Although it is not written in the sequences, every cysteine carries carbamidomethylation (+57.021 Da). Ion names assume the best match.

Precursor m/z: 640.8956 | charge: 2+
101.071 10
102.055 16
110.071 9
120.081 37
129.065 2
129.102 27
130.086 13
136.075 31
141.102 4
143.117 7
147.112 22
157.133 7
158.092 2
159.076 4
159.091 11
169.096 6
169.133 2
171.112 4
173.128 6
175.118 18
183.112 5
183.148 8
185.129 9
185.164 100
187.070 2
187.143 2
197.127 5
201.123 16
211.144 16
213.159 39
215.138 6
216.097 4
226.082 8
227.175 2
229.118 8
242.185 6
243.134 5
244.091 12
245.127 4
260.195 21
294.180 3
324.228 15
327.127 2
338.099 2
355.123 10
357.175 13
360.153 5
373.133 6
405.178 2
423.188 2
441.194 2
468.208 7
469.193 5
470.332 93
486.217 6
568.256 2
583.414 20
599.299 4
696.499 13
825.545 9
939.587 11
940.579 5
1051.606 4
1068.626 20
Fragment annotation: Imm-E (102.055) | y1-H2O (129.102) | y1-NH3 (130.086) | y1 (147.112) | int LP-CO (183.148) | a2 (185.164) | int VE-CO (201.123) | int LP (211.144) | b2 (213.159) | int EL-CO (215.138) | int EN-CO (216.097) | int EN-H2O (226.082) | int LL (227.175) | int VE (229.118) | y2-H2O (242.185) | int EL (243.134) | int EN (244.091) | y2 (260.195) | int LLP (324.228) | int ENE-H2O (355.123) | int NEL (357.175) | int ENE (373.133) | y4 (470.332) | int ENEL (486.217) | b5-NH3 (568.256) | y5 (583.414) | y6 (696.499) | y7 (825.545) | y8 (939.587) | y9-NH3 (1051.606) | y9 (1068.626)
Suggested sequence: LVENELLPLLK, 0.99
Elemental formula: C60H105N13O17; Precursor mass error: +1.2 ppm; Explained intensity: 71%; Cleavages seen: 8 of 10; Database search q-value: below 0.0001; Taxon: Phaeodactylum tricornutum; Neutral mass: 1279.777 Da; Order not fixed by the main ion series: L1-V2, P8-L9

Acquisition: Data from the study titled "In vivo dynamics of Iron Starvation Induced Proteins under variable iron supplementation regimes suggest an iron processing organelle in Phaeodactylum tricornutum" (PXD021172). The specimen is from Phaeodactylum tricornutum. Proteolysis was carried out with trypsin. Measurements were performed with Q Exactive Plus as the instrument.